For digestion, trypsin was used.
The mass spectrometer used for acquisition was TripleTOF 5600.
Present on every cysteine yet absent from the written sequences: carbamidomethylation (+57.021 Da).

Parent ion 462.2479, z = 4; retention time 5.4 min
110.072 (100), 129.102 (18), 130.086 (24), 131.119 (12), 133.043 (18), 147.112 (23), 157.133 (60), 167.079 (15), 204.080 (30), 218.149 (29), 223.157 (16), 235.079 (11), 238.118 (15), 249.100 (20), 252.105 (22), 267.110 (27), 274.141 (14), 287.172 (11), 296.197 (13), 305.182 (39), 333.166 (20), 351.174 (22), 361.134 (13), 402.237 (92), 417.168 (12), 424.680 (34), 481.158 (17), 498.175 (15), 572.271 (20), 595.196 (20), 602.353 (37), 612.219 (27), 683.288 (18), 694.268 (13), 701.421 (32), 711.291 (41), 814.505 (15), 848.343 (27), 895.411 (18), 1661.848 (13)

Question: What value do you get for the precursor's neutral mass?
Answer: Computed: 1844.962 Da. Method: (m/z − 1.00728) × 4.

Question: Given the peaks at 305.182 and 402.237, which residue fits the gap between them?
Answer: Observed 97.055, residue mass 97.053, matched to proline (P).

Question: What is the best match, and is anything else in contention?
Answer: ALCAEHNVHLVTVPSAK (confidence 99%)

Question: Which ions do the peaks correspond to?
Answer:
110.072 → H immonium
129.102 → y1-H2O
130.086 → y1-NH3
133.043 → C(cam) immonium
147.112 → y1
157.133 → a2
218.149 → y2
249.100 → int EH-H2O
267.110 → int EH
287.172 → y3-H2O
305.182 → y3
402.237 → y4
498.175 → int CAEH
602.353 → y6
701.421 → y7
814.505 → y8
895.411 → b8
1661.848 → y15

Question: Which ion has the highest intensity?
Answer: Peak m/z 110.072 -> H immonium: the immonium ion of histidine.

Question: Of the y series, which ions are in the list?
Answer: y1, y2, y3, y4, y6, y7, y8 and y15.

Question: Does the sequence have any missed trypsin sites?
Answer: There are none.

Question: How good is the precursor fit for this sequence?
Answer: Theory gives m/z 462.2465; the error is then +3.1 ppm.